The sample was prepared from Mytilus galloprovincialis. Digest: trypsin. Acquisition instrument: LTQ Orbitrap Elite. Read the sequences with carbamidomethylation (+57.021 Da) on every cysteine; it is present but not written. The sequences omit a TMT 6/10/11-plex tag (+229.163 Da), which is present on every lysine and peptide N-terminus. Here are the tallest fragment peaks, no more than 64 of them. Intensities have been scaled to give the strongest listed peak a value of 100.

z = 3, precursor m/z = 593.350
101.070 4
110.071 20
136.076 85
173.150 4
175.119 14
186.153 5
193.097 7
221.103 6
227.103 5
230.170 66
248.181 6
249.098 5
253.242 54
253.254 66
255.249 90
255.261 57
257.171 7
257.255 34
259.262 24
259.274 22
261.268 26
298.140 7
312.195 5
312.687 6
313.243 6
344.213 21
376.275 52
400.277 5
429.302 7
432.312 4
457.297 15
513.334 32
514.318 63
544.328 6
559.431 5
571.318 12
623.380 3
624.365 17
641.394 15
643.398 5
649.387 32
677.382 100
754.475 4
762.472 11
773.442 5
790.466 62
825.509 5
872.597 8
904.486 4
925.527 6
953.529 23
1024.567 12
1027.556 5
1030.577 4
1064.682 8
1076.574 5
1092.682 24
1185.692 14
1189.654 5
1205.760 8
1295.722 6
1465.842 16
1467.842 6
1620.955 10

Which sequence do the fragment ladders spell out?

Precursor m/z 593.350, charge 3+, neutral mass 1777.028 Da.

Start at 19.018 (water plus a proton) and follow the y series from the C-terminus:
y1 376.275: +357.257 = K(+229.16)
y2 513.334: +137.059 = H
y3 641.394: +128.060 = Q
y4 754.475: +113.081 = L/I
y5 825.509: +71.034 = A
What is left from the last y ion to MH+: 952.53 = a stretch that the mass alone does not identify

b ladder as read from the N-terminus, with a proton (1.007) as the base:
b1 344.213: +343.206 = N with the terminal +229.16
b2 457.297: +113.084 = L/I
b3 514.318: +57.021 = G
b4 677.382: +163.064 = Y
b5 790.466: +113.084 = L/I
b6 953.529: +163.063 = Y
b7 1024.567: +71.038 = A

Result: NIGYIYAIQHK, 1777.029 Da (calculated). The masses do not tell L from I, so that choice is not read from the ladders.

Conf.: 0.99
Fragment assignments: 376.275 (y1), 513.334 (y2), 257.171 (y2(2+)), 641.394 (y3), 754.475 (y4), 825.509 (y5), 344.213 (b1), 457.297 (b2), 514.318 (b3), 677.382 (b4), 790.466 (b5), 953.529 (b6), 1024.567 (b7), 623.380 (y3-H2O), 624.365 (y3-NH3), 312.687 (y3-NH3(2+)), 773.442 (b5-NH3), 429.302 (a2), 649.387 (a4), 762.472 (a5), 101.070 (Imm-Q), 110.071 (Imm-H), 136.076 (Imm-Y), 230.170 (whole tag)